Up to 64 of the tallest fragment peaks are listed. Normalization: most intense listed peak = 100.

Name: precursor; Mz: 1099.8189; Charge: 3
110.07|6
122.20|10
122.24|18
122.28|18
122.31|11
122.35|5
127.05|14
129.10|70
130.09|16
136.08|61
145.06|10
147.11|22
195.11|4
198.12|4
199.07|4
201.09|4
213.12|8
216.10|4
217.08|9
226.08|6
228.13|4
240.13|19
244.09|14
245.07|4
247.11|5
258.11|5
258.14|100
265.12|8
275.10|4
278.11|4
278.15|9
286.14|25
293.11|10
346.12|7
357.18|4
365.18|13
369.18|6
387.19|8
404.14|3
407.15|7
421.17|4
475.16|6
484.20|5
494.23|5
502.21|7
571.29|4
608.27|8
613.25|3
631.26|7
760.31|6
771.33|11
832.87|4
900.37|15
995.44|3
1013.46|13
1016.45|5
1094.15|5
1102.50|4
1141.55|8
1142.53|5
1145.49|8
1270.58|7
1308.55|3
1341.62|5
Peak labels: y1-18 (129.10) | y1-17 (130.09) | imm Y (136.08) | a1 (145.06) | y1 (147.11) | TD-18 internal (199.07) | EA internal (201.09) | NE-28 internal (216.10) | TD internal (217.08) | NE-18 internal (226.08) | LN internal (228.13) | NE internal (244.09) | a2 (258.14) | EY-28 internal (265.12) | EY-18 internal (275.10) | YN internal (278.11) | y2 (278.15) | b2 (286.14) | EY internal (293.11) | TDE internal (346.12) | LNE internal (357.18) | y3 (365.18) | b3-18 (369.18) | b3 (387.19) | NEY internal (407.15) | QEY internal (421.17) | b4-18 (484.20) | y4 (494.23) | b4 (502.21) | y5 (608.27) | b5-18 (613.25) | b5 (631.26) | b6 (760.31) | y6 (771.33) | b13(2+) (832.87) | y7 (900.37) | y16(2+) (995.44) | y8 (1013.46) | b8 (1016.45) | p-17(3+) (1094.15) | y9 (1141.55) | b9 (1145.49) | y10 (1270.58) | b10 (1308.55) | y11 (1341.62)
Sequences that fit:
1. [Carbamidomethyl]-DLTDEEKQEYLNEYEAEKIEYNESMK (65%)
2. D[Carbamidomethyl]LTDEEKQEYLNEYEAEKIEYNESMK (5%)
Positional isomers that this scan does not fully resolve.
Precursor neutral mass: 3296.435 Da

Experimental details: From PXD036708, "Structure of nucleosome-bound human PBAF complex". Sample origin: Homo sapiens. Digest: trypsin. Mass spectrometer Q Exactive, fragmentation HCD.